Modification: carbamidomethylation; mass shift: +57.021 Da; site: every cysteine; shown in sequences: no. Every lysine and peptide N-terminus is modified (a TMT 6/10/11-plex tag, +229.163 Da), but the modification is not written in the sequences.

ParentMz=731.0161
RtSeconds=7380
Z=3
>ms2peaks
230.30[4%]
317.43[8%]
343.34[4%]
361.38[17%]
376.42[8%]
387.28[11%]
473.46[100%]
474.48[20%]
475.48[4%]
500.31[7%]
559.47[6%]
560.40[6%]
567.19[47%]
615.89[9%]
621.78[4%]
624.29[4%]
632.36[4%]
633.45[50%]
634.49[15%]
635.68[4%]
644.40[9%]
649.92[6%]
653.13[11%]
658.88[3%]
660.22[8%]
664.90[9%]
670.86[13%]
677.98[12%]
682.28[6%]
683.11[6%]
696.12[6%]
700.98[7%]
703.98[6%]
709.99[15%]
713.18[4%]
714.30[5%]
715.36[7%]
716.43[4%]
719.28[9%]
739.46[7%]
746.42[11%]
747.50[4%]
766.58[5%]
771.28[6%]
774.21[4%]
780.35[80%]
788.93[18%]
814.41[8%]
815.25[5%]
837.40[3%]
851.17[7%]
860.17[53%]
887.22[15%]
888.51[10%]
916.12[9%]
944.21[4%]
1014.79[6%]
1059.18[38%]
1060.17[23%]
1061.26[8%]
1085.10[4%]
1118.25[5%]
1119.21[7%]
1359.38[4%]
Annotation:
mz,ion
376.42,y1+
473.46,y2+
633.45,y3+
317.43,y3++
746.42,y4+
567.19,y7++
624.29,y8++
653.13,y9++
916.12,y14++
361.38,b1+
644.40,b4+
658.88,b10++
860.17,b13++
649.92,b10-H2O++
474.48,y2+ 13C
634.49,y3+ 13C
747.50,y4+ 13C
Assignment: MPGEGWGDPCELCPK
Estimated confidence: 0.99
PTMs: only the fixed ones
Theoretical neutral mass: 2190.0314 Da
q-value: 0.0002
Protein: Fibrillin-2 (FBN2, P35556)
Residues: 2131-2145

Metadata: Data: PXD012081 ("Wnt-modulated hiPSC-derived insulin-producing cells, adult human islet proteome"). Biological source: Homo sapiens. Experimental condition: run type: fraction series; material: hiPSC-derived pancreatic endocrine cells and adult pancreatic islets (mixed in TMT pool); extract: basic pH reversed-phase peptide fraction. Enzymatic digestion was performed using trypsin. The instrument was Orbitrap Fusion, and the fragmentation method was CID. Fragment masses are of low resolution, good to about 0.5 m/z.